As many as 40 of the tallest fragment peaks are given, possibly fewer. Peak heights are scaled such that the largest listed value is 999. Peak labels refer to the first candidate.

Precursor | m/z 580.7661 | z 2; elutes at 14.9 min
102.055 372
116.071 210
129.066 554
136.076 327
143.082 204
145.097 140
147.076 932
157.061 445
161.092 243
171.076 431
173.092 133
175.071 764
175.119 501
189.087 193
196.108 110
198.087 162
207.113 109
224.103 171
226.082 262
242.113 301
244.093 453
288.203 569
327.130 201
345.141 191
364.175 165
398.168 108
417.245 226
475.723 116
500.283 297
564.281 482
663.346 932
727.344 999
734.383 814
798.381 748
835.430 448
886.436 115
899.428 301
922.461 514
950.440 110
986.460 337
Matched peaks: -
Likeliest peptide: unknown
Measured neutral mass: 1159.518 Da

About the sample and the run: Proteins were digested with trypsin. Setup: Q Exactive HF, HCD.